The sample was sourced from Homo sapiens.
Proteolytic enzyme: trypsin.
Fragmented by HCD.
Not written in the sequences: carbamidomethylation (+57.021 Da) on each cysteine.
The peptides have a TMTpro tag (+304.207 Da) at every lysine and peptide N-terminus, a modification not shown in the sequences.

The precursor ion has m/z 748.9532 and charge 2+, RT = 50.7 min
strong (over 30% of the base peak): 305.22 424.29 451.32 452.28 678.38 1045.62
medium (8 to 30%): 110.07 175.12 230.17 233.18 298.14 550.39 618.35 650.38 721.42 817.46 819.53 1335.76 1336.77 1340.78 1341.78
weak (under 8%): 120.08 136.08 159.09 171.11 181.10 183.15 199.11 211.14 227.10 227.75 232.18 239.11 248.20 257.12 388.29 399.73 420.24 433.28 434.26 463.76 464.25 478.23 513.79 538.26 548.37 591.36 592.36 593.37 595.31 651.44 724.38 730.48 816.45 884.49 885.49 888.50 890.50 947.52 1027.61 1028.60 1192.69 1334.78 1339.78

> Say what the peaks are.
F immonium at 120.08; internal-PT-CO at 171.11; internal-PT-H2O at 181.10; internal-PT at 199.11; internal-PE at 227.10; internal-PEA at 298.14; cleaved tag at 305.22; a1 at 424.29; y1 at 451.32; b1 at 452.28; y2 at 550.39; internal-PEAPTV at 595.31; a3 at 650.38; y3 at 651.44; b3 at 678.38; y4-H2O at 730.48; y5 at 819.53; b6 at 947.52; y7-H2O at 1027.61; y7-NH3 at 1028.60; y7 at 1045.62

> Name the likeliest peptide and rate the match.
FPEAPTVK - good